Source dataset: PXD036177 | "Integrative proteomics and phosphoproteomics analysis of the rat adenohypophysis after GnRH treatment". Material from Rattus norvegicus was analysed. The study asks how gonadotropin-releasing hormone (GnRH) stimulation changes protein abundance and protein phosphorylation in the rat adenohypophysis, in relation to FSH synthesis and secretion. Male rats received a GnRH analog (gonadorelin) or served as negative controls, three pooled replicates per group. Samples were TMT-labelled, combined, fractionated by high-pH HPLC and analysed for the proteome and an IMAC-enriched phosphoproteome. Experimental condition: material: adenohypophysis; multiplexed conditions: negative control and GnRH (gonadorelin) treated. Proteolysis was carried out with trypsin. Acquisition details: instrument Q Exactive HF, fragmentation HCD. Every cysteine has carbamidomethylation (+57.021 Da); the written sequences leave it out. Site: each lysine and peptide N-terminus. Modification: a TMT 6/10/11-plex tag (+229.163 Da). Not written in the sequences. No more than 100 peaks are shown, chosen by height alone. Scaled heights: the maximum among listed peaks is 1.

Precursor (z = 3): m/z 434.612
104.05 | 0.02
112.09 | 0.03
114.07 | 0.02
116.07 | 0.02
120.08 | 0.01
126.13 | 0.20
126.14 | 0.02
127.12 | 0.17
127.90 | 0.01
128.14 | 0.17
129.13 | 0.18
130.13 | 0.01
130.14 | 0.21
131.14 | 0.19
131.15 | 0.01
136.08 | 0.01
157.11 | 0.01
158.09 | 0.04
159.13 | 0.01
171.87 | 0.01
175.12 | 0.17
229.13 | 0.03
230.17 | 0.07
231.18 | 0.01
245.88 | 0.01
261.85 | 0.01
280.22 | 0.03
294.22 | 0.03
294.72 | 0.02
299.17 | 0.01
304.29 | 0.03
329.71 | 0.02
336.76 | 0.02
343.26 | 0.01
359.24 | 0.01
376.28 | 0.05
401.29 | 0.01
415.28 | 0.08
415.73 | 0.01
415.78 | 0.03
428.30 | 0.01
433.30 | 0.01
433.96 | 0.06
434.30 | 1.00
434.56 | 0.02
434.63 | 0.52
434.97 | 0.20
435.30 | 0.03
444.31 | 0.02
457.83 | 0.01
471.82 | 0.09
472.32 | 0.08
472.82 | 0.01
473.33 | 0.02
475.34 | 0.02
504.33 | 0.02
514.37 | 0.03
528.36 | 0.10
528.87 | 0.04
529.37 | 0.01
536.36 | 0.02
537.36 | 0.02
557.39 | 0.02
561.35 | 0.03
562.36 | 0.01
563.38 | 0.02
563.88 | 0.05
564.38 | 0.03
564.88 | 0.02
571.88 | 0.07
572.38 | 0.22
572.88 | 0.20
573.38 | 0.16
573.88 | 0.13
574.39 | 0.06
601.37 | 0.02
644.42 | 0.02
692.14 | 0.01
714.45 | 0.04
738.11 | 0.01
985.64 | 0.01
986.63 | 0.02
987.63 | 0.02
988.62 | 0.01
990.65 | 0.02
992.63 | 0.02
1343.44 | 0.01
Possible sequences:
  LTLSPGQK [0.90]
Mods: only the fixed ones | Elemental formula: C53[13C]8H106N12[15N]2O16 | Monoisotopic mass: 1300.8120 Da | Bond coverage: 7 of 7 | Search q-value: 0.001 | Protein match: Protein-glucosylgalactosylhydroxylysine glucosidase (Pgghg, A6HXL9) | Protein positions: 668-675
Fragment assignments:
* 376.28 = y1
* 504.33 = y2
* 561.35 = y3
* 329.71 = y4^2
* 343.26 = b1
* 444.31 = b2
* 557.39 = b3
* 644.42 = b4
* 230.17 = cleaved tag
* 126.13 = reporter
* 127.12 = reporter
* 128.14 = reporter
* 129.13 = reporter
* 130.13 = reporter
* 130.14 = reporter
* 131.14 = reporter
* 131.15 = reporter
* 231.18 = cleaved tag 13C
* 562.36 = y3 13C